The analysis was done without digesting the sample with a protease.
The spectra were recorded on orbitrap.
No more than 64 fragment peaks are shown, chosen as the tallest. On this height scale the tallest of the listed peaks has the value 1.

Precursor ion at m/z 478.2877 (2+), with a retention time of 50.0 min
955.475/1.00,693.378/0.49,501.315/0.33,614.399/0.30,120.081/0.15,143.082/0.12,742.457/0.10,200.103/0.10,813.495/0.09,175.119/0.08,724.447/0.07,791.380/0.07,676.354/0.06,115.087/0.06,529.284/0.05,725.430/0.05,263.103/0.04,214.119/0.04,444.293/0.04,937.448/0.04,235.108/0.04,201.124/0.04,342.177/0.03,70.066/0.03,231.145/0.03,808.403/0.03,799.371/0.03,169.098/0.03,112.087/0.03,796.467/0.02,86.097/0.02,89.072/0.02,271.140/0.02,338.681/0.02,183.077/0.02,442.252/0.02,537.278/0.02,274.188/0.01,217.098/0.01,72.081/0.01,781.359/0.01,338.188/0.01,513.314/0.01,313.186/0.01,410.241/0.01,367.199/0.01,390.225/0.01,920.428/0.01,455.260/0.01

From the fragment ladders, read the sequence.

Since the precursor at m/z 478.2877 has charge 2+, its neutral mass is 954.561 Da.

y ions: C-terminus first, starting mass water plus a proton (19.018):
y1 175.119: +156.101 = R
y2 274.188: +99.069 = V
y4 444.293: +170.105 = tentatively A + V, or G + L/I, order unknown
y5 501.315: +57.022 = G
y6 614.399: +113.084 = L/I
y7 742.457: +128.058 = Q
y8 813.495: +71.038 = A
Remainder from the last y ion to MH+: 142.07 = possibly A + A

b fragments, read from the N-terminus, starting with one proton (1.007):
b2 143.082: +142.075 = possibly A + A
b3 214.119: +71.037 = A
b4 342.177: +128.058 = Q
b5 455.260: +113.083 = L/I

From these steps alone: <gap 142.075>AQLG<gap 170.105>VR. I and L are not distinguished.

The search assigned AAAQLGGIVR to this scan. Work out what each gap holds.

- AA: calculated 142.074, observed 142.075
- GI: calculated 170.106, observed 170.105
Calculated mass 954.561 Da; observed 954.561 Da.

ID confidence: 99%
Peak labels:
y1 +R	175.12
y2 +V	274.19
y4 +GI	444.29
y5 +G	501.32
y6 +L	614.40
y7 +Q	742.46
y8 +A	813.50
b2 +AA	143.08
b3 +A	214.12
b4 +Q	342.18
b5 +L	455.26
y7-NH3	725.43
y8-NH3	796.47
a2	115.09
internal-AAQ	271.14
internal-AQL	313.19
imm. V	72.08
imm. L/I	86.10
imm. R-NH3	112.09